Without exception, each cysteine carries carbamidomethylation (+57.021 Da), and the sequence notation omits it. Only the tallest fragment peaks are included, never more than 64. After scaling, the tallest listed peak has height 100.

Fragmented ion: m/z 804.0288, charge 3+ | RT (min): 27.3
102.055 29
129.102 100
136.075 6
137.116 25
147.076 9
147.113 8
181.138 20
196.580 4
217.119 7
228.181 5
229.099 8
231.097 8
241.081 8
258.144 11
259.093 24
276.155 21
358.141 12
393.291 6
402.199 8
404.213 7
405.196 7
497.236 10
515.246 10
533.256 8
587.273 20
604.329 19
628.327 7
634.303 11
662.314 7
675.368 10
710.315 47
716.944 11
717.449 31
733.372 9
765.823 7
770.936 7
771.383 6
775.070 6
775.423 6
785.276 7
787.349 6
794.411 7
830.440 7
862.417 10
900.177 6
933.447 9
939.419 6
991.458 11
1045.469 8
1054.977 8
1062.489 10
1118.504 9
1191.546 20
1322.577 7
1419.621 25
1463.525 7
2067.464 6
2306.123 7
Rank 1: SSKTETVEEPMEEEEAAKEEK [secure, 99%]
Modified residues: none | Chemical formula: C98H160N24O44S | Precursor mass error: -3.9 ppm | Matched intensity: 68% | Organism: Homo sapiens | Residues the ladder does not order: K3-T4, A17-K18
Peak labels:
* 102.06 = imm E
* 129.10 = y1-H2O
* 147.08 = a2
* 147.11 = y1
* 229.10 = internal PM
* 231.10 = internal TE
* 241.08 = internal EE-H2O
* 258.14 = y2-H2O
* 259.09 = internal EE
* 276.16 = y2
* 358.14 = internal EPM
* 404.21 = b4
* 405.20 = y3
* 515.25 = b5-H2O
* 533.26 = b5
* 587.27 = y10-H2O++
* 604.33 = y5
* 634.30 = b6
* 675.37 = y6
* 710.32 = y12++
* 733.37 = b7
* 765.82 = y13-H2O++
* 862.42 = b8
* 933.45 = y8
* 991.46 = b9
* 1045.47 = y9-NH3
* 1062.49 = y9
* 1118.50 = y19++
* 1191.55 = y10
* 1322.58 = y11
* 1419.62 = y12

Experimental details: The sample was obtained from Homo sapiens. Sample conditions: material: cell lysate; method: SILAC, Q Exactive; silac pair: MCF-10A vs MCF-7. Precursors were fragmented using HCD.